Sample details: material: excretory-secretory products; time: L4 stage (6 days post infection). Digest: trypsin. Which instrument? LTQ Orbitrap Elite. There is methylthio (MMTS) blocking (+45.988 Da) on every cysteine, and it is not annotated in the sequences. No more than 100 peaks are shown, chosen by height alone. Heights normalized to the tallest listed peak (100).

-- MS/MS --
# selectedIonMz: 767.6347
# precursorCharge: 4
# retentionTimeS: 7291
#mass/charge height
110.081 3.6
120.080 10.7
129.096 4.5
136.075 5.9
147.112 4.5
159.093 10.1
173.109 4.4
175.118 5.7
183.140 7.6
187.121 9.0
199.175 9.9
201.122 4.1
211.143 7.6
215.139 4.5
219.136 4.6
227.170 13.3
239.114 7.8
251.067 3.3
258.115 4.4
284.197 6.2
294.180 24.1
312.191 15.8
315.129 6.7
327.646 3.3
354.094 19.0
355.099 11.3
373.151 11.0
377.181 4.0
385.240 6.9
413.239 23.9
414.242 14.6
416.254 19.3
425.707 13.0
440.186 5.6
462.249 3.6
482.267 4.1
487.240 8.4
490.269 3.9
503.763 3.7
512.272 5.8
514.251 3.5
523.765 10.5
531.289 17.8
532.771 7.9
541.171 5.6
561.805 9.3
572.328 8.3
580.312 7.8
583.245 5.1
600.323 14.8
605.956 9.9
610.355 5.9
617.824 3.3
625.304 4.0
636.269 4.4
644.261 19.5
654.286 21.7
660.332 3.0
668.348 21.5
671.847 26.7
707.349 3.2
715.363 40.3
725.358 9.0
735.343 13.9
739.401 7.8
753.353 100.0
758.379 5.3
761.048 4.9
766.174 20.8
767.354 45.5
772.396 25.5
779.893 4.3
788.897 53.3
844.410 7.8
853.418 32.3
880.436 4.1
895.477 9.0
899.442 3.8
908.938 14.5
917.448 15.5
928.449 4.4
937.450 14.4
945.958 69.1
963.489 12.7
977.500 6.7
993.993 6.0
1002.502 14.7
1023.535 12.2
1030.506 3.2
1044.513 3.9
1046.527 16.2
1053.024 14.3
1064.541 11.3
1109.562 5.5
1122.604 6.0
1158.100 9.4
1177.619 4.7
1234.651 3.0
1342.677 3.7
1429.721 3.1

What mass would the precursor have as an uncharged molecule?
3066.510 Da, calculated as (m/z − 1.00728) × 4.

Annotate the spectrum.
y1 175.12
y5 531.29
y6 668.35
y8 895.48
y9 1023.54
y9^2 512.27
y10 1122.60
y10^2 561.81
y12 1342.68
y12^2 671.85
y13 1429.72
y13^2 715.36
y14^2 788.90
y15^2 853.42
y16^2 917.45
y17^2 945.96
y18^2 1002.50
y19^2 1053.02
y20^2 1109.56
y21^2 1158.10
y21^3 772.40
b2 239.11
b5 583.25
b6 654.29
b6^2 327.65
b7 753.35
b7^2 377.18
b8^2 425.71
b9 963.49
b10 1064.54
b10^2 532.77
b11 1177.62
b12 1234.65
b12^2 617.82
y14-H2O^2 779.89
y15-H2O^2 844.41
y16-NH3^2 908.94
y17-NH3^2 937.45
y18-NH3^2 993.99
y19-NH3^2 1044.51
b6-H2O 636.27
b7-H2O 735.34
b10-H2O 1046.53
b10-H2O^2 523.77
b11-H2O^2 580.31
a7 725.36
int(PL) 211.14
int(LT) 215.14
int(PLT-H2O) 294.18
int(PLT) 312.19
int(QDA) 315.13
int(PLTLGQ) 610.36
F immonium 120.08
Y immonium 136.08

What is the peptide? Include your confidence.
1. THTQDAVPLTLGQEFSGYVQQVHN[Deamidated]GIAR - 98%

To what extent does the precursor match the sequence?
The calculated m/z comes out at 767.6363, for an error of -2.0 ppm.

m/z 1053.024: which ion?
Identity of m/z 1053.024: y19^2 - the last 19 residues (TLGQEFSGYVQQVHNGIAR), charge 2+.